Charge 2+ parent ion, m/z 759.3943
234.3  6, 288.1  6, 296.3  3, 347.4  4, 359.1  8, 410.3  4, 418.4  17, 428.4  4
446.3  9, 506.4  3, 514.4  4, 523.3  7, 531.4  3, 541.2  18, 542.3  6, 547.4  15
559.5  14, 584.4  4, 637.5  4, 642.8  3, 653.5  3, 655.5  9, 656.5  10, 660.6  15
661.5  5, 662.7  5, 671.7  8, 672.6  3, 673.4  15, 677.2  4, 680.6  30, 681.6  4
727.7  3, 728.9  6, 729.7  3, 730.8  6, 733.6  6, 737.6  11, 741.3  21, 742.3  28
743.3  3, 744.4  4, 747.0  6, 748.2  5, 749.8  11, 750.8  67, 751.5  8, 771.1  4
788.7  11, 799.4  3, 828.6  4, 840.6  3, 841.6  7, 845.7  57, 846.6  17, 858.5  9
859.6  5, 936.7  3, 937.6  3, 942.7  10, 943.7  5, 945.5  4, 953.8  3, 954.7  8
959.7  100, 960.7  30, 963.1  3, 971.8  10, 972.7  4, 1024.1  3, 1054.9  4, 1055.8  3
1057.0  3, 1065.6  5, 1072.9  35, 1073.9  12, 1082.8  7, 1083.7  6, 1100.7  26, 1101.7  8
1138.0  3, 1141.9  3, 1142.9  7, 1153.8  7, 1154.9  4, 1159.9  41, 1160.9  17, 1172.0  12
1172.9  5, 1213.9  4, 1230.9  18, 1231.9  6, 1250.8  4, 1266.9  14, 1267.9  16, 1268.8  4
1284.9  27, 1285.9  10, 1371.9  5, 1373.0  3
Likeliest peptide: SAEASLNGQLEALSK (99%)
Mods: none; Calculated mass: 1516.7733 Da; Bonds covered: 13 of 14; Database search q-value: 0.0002; Source protein: Uncharacterized protein (SELMODRAFT_425597, D8STM0); Position in protein: 234-248; Taxon: Selaginella moellendorffii; Order not shown by the fragments: S1-A2
Annotation:
mz,ion
234.3,y2
347.4,y3
547.4,y5
660.6,y6
788.7,y7
845.7,y8
959.7,y9
1072.9,y10
1159.9,y11
1230.9,y12
680.6,y13^2
446.3,b5
559.5,b6
673.4,b7
858.5,b9
971.8,b10
1100.7,b11
1284.9,b13
1371.9,b14
828.6,y8-NH3
942.7,y9-NH3
1054.9,y10-H2O
1142.9,y11-NH3
1213.9,y12-NH3
428.4,b5-H2O
655.5,b7-H2O
656.5,b7-NH3
840.6,b9-H2O
841.6,b9-NH3
954.7,b10-NH3
1082.8,b11-H2O
1153.8,b12-H2O
1266.9,b13-H2O
1267.9,b13-NH3
531.4,a6
418.4,a5 or y4
750.8,p-H2O^2
661.5,y6 13C
846.6,y8 13C
859.6,b9 13C
960.7,y9 13C
972.7,b10 13C
1073.9,y10 13C
1101.7,b11 13C
1160.9,y11 13C
1231.9,y12 13C
1268.8,b13-NH3 13C
1285.9,b13 13C
1373.0,b14 13C

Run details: The sample analysed here came from Selaginella moellendorffii. Conditions of this sample: run type: fraction series; material: green tissue; extract: native protein extract, size exclusion chromatography; fraction: SEC fraction 03. Proteolytic enzyme: trypsin. The experiment used Orbitrap Fusion Lumos as its mass spectrometer. Fragment masses are of low resolution, good to about 0.5 m/z.